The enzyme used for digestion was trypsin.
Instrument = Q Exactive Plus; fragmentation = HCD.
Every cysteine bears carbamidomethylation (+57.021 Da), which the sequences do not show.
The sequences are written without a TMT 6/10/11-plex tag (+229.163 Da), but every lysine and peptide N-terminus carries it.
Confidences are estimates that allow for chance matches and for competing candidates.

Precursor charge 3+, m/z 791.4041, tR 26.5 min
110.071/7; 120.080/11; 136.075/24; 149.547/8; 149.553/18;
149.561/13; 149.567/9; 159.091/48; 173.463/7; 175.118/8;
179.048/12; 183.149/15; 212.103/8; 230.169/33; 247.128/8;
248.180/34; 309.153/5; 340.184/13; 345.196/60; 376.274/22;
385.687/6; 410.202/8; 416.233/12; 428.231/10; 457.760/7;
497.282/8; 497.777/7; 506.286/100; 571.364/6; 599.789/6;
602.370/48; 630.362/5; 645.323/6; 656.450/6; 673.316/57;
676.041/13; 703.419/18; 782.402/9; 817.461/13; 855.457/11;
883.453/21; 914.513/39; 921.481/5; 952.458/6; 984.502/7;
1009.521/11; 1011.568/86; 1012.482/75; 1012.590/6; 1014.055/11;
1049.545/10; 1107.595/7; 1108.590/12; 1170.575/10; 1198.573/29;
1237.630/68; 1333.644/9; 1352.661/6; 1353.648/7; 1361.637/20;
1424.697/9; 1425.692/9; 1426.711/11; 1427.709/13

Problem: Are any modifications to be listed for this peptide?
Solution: Nope.

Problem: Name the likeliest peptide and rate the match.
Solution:
1. GEPCPIEWYPPNTPEK	confident, 99%

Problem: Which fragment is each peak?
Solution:
136.075 immonium Y
159.091 immonium W
212.103 int. PN
230.169 cleaved tag
309.153 int. PPN
340.184 int. PIE
376.274 y1
410.202 int. PPNT
416.233 b2
457.760 y6^2
497.282 y7-18^2
497.777 y7-17^2
506.286 y7^2
602.370 y3
645.323 a4
673.316 b4
703.419 y4
817.461 y5
855.457 a6
883.453 b6
914.513 y6
1011.568 y7
1170.575 a8
1198.573 b8
1333.644 a9
1361.637 b9

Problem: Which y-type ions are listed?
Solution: y1, y3, y4, y5, y6 and y7.

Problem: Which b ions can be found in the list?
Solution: b2, b4, b6, b8 and b9.